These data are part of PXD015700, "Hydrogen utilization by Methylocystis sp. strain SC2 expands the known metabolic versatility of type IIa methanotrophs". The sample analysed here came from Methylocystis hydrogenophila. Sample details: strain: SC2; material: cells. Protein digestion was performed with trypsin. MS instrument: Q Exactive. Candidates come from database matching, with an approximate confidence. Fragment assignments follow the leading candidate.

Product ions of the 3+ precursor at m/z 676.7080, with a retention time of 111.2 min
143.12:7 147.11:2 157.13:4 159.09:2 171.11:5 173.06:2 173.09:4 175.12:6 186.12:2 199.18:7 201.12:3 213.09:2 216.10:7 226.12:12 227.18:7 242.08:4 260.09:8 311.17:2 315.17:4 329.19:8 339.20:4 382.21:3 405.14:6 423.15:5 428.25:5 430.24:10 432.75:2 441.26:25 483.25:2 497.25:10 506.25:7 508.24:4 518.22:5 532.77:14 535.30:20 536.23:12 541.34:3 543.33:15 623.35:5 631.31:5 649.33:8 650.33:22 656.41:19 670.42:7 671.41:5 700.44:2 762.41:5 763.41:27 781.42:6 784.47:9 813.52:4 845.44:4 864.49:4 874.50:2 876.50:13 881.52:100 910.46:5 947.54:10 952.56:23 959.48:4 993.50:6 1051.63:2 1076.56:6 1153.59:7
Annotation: 175.12 [y1+] | 329.19 [y3+] | 430.24 [y4+] | 543.33 [y5+] | 656.41 [y6+] | 784.47 [y7+] | 881.52 [y8+] | 441.26 [y8++] | 952.56 [y9+] | 1051.63 [y10+] | 173.06 [b2+] | 260.09 [b3+] | 423.15 [b4+] | 536.23 [b5+] | 649.33 [b6+] | 762.41 [b7+] | 1076.56 [b10+] | 864.49 [y8-NH3+] | 432.75 [y8-NH3++] | 242.08 [b3-H2O+] | 405.14 [b4-H2O+] | 518.22 [b5-H2O+] | 631.31 [b6-H2O+] | 845.44 [b8-H2O+] | 959.48 [b9-H2O+] | 508.24 [a5+] | 143.12 [int. VA-CO] | 171.11 [int. VA] | 199.18 [int. LI-CO] | 216.10 [int. TN] | 226.12 [int. PQ] | 227.18 [int. LI] | 315.17 [int. TNV] | 339.20 [int. PQL] | 382.21 [int. NVAP] | 428.25 [int. LTNV]
Putative peptide: DGSYLILTNVAPQLLTGPR
Estimated confidence: 0.99
Close rivals: none
Molecular formula: C91H150N24O28
Error: -1.5 ppm
Matched intensity: 65%
Backbone bonds with an ion: 15 of 18
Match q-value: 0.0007
Source protein: Uncharacterized protein (EHO51_11570, A0A3G8M876)
Protein positions: 548-566